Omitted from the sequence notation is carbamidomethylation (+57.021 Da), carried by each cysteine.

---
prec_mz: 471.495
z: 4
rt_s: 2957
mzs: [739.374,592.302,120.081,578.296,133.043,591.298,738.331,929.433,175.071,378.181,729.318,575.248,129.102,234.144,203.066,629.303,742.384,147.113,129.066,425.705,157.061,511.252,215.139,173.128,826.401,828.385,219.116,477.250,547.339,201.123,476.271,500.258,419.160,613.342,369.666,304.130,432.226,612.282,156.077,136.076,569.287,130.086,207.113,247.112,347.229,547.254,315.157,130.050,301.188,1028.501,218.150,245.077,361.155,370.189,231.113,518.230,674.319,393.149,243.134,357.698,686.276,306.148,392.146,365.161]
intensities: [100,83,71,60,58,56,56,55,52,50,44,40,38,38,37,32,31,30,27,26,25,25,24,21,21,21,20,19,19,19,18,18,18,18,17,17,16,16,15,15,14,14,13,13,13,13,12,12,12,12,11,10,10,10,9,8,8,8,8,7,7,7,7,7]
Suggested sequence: LENRTQLVTVCHMGPK
Certainty: 99%
PTMs: only the fixed ones; Formula: C79H135N25O24S2; Theoretical neutral mass: 1881.9553 Da; Cleavages seen: 10 of 15; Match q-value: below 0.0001; Organism: Trichoplusia ni; Residues whose order the peaks leave open: L1-E2, N3-Q6, G14-P15
Fragment annotation: 147.113 y1+, 301.188 y3+, 432.226 y4+, 569.287 y5+, 729.318 y6+, 365.161 y6++, 828.385 y7+, 929.433 y8+, 1028.501 y9+, 243.134 b2+, 742.384 b6+, 129.102 y1-H2O+, 130.086 y1-NH3+, 215.139 a2+, 133.043 immonium C(cam)

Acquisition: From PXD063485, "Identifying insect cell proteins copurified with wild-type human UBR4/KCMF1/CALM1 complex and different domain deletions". Sample from Trichoplusia ni. Proteins were digested with trypsin. The instrument in this experiment was Orbitrap Exploris 480; ions were fragmented by HCD.